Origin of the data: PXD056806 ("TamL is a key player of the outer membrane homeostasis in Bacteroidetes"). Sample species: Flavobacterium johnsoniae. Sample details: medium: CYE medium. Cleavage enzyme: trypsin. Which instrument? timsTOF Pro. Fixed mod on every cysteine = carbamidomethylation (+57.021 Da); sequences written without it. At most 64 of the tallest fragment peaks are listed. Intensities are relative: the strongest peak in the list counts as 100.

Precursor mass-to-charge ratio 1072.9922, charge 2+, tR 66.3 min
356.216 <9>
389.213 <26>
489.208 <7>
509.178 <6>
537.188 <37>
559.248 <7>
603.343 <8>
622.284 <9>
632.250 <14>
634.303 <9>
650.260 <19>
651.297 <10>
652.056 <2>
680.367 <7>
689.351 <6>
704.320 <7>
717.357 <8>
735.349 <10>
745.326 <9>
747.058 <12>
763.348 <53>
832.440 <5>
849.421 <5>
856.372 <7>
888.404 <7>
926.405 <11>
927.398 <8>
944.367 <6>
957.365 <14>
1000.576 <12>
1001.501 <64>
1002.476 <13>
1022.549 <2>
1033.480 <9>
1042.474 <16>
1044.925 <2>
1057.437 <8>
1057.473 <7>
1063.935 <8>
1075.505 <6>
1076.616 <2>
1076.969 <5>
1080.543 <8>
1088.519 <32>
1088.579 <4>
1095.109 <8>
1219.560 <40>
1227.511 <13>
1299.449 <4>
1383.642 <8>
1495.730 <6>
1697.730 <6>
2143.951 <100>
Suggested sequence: EYDEIIYMSPDGETLNQK (confidence 90%)
PTMs: none | Chemical formula: C93H141N21O35S | Calculated monoisotopic mass: 2143.9620 Da | Matched intensity: 48% | Backbone bonds with an ion: 8 of 17 | Protein: tRNA (guanine-N(1)-)-methyltransferase (trmD, A5FHV7) | Taxon: Flavobacterium johnsoniae | Observed mass: 2143.970 Da
Fragment matches:
356.216 <9> internal EII
389.213 <26> y3
489.208 <7> unassigned
509.178 <6> unassigned
537.188 <37> b4
559.248 <7> unassigned
603.343 <8> y5
622.284 <9> unassigned
632.250 <14> b5-H2O
634.303 <9> unassigned
650.260 <19> b5
651.297 <10> unassigned
652.056 <2> unassigned
680.367 <7> unassigned
689.351 <6> unassigned
704.320 <7> unassigned
717.357 <8> unassigned
735.349 <10> a6
745.326 <9> b6-H2O
747.058 <12> unassigned
763.348 <53> b6
832.440 <5> unassigned
849.421 <5> unassigned
856.372 <7> unassigned
888.404 <7> unassigned
926.405 <11> b7
927.398 <8> unassigned
944.367 <6> unassigned
957.365 <14> unassigned
1000.576 <12> unassigned
1001.501 <64> y9
1002.476 <13> unassigned
1022.549 <2> unassigned
1033.480 <9> unassigned
1042.474 <16> unassigned
1044.925 <2> unassigned
1057.437 <8> unassigned
1057.473 <7> b8
1063.935 <8> unassigned
1075.505 <6> unassigned
1076.616 <2> unassigned
1076.969 <5> unassigned
1080.543 <8> unassigned
1088.519 <32> y10
1088.579 <4> unassigned
1095.109 <8> unassigned
1219.560 <40> y11
1227.511 <13> unassigned
1299.449 <4> unassigned
1383.642 <8> unassigned
1495.730 <6> y13
1697.730 <6> unassigned
2143.951 <100> unassigned